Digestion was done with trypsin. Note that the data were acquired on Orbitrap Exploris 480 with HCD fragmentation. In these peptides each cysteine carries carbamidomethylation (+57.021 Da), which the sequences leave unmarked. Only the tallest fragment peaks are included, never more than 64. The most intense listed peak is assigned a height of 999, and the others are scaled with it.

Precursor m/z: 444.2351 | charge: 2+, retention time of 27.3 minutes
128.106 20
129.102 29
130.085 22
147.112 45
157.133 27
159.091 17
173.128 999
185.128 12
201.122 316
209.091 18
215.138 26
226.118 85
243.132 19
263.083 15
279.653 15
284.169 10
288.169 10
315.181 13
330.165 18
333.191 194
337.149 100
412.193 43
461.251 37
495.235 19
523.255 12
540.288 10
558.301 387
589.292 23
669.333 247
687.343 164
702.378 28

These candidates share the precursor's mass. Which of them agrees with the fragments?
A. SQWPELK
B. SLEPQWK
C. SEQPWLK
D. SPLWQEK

Option B. Per candidate, the matched b and y ions number 1 for A, 8 for B, 1 for C and 1 for D.

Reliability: high
Interpreted peaks: y1-H2O 129.102; y1-NH3 130.085; y1 147.112; W immonium 159.091; a2 173.128; b2 201.122; internal-LE-CO 215.138; internal-PQ 226.118; internal-LE 243.132; y4 2+ 279.653; y2-H2O 315.181; b3 330.165; y2 333.191; internal-PQW 412.193; y3 461.251; y4-H2O 540.288; y4 558.301; y5-H2O 669.333; y5 687.343